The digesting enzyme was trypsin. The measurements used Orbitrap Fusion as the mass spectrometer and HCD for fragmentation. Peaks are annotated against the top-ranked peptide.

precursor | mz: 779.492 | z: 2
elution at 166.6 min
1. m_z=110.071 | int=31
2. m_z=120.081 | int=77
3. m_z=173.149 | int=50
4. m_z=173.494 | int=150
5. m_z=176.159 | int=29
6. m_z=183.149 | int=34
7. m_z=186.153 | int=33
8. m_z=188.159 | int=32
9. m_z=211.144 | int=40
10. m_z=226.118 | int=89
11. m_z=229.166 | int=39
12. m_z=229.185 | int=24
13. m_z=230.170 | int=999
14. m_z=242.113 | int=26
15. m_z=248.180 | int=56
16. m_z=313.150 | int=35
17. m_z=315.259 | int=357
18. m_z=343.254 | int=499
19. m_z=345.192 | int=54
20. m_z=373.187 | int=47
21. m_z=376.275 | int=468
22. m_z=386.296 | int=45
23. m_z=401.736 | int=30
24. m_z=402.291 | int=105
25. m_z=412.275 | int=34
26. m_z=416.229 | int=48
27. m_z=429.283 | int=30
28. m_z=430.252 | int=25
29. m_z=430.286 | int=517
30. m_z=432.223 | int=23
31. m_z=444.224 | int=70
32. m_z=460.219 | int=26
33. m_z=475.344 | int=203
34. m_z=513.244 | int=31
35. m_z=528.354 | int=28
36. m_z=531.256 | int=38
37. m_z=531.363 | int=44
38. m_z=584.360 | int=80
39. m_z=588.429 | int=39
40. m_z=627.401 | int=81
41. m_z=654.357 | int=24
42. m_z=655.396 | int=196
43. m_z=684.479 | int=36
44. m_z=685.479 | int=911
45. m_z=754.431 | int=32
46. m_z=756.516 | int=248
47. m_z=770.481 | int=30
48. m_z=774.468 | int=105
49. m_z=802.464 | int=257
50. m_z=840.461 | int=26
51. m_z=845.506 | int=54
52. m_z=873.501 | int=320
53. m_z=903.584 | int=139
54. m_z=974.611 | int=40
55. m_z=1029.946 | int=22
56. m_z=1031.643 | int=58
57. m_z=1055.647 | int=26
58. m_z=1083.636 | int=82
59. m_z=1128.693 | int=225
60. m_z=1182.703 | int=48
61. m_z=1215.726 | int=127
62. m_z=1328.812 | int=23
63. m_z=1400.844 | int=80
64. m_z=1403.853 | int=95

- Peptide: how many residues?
  11 amino acid residues.

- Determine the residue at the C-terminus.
  K (lysine).

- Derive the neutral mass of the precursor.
  The m/z less the proton mass (1.00728), all multiplied by 2, is 1556.969 Da.

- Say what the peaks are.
  120.081 is immonium F, 183.149 is internal PL-28, 211.144 is internal PL, 226.118 is internal PGA, 230.170 is tag ion, 242.113 is internal SPG, 313.150 is internal SPGA, 315.259 is a1, 343.254 is b1, 373.187 is internal PGAF, 376.275 is y1, 402.291 is a2, 412.275 is b2-18, 430.286 is b2, 444.224 is internal PGAFA, 475.344 is y2, 584.360 is b4, 588.429 is y3, 627.401 is a5, 655.396 is b5, 685.479 is y4, 756.516 is y5, 770.481 is prec-18^2, 774.468 is a6, 802.464 is b6, 845.506 is a7, 873.501 is b7, 903.584 is y6, 1031.643 is y8, 1055.647 is a9, 1083.636 is b9, 1128.693 is y9, 1182.703 is b10, 1215.726 is y10

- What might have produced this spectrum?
  1) [TMT6plex]-ISPGAFAPLVK[TMT6plex] - firm, 99%

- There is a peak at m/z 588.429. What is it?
  For m/z 588.429, the assignment is y3: the last 3 residues (LVK), charge 1+.

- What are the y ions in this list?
  y1, y2, y3, y4, y5, y6, y8, y9 and y10.